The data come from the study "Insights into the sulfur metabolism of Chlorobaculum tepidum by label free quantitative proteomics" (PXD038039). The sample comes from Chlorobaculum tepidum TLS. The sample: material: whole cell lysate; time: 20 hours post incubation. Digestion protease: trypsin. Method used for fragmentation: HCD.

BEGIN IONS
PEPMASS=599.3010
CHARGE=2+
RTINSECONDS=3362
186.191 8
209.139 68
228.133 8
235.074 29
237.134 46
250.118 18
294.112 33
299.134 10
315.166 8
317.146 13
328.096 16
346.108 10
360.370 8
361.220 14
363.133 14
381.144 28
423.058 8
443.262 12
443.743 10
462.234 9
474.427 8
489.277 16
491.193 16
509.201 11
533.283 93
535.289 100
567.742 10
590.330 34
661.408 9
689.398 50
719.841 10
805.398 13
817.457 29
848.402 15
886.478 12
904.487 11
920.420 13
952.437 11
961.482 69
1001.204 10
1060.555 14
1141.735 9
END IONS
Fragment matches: 294.11 y2 | 315.17 internal-VQS | 317.15 y3-CH4SO | 363.13 y3-H2O | 381.14 y3 | 443.26 b5 | 443.74 b9-H2O²⁺ | 462.23 internal-FVQS | 491.19 y4-H2O | 509.20 y4 | 590.33 b6 | 661.41 a7 | 689.40 b7 | 817.46 b8 | 886.48 b9-H2O | 904.49 b9
Best candidate: KATAAFVQSM[Oxidation]Q
Estimated probability: 99%
Modified residues: oxidation on M10
Elemental formula: C51H84N14O17S
Theoretical neutral mass: 1196.5860 Da
Mass error: +1.2 ppm
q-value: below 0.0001
Protein match: Adhesion protein, putative (CT2106, Q8KAQ0)
Apparently also in the isolation window: HVLATEGDEVK (2+), giving 237.13 b2 | 848.40 y8 | 952.44 b9 | 961.48 y9 | 1060.56 y10